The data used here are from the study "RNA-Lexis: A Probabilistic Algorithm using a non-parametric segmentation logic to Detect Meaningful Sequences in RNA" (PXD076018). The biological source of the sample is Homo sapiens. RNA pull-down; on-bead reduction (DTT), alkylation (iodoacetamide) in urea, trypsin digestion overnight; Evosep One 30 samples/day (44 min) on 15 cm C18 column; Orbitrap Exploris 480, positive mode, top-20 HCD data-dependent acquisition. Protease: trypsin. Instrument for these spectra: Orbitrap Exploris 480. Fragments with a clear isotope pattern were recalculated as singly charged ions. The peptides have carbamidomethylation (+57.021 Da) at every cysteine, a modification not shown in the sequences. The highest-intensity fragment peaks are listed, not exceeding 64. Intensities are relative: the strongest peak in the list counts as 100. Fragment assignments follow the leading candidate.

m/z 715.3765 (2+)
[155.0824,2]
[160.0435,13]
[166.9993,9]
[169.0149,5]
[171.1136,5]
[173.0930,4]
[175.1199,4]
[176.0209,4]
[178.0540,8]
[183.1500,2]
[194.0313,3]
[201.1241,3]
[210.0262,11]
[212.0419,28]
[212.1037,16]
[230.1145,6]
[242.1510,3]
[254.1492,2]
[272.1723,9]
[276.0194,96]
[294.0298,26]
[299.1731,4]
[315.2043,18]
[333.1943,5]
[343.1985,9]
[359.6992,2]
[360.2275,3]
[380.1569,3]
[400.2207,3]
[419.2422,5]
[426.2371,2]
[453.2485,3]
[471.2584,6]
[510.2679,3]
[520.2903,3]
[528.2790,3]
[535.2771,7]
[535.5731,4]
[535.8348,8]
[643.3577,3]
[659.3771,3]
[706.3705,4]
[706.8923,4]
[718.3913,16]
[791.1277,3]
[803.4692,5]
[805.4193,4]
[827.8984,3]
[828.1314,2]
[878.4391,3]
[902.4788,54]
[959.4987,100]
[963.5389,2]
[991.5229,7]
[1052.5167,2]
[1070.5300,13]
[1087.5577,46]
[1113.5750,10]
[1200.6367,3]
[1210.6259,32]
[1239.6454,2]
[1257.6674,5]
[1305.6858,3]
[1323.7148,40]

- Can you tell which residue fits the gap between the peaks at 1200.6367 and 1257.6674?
  Gap of 57.0307 observed, consistent with residue mass 57.0215 for glycine (G).

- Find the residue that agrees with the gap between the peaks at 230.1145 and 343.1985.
  Peak-to-peak difference 113.0840; matches leucine or isoleucine (L/I), residue mass 113.0841.

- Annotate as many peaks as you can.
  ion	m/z
y1	175.12
y2	272.17
y3	419.24
y4	520.29
y6	718.39
y7	805.42
y8	902.48
y9	959.50
y10	1087.56
y11	1200.64
y12	1257.67
b2	173.09
b3	230.11
b4	343.20
b5	471.26
b6	528.28
y10-NH3	1070.53
y10-H2O++	535.28
y12-H2O	1239.65
b2-H2O	155.08
b3-H2O	212.10
b5-H2O	453.25
b6-H2O	510.27
a4	315.20
prec-H2O++	706.37
internal-GL	171.11
internal-LQ	242.15
internal-GLQ	299.17
internal-TGLQ	400.22

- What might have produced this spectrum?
  ATGLQGPSPTTFPR (high, 99%)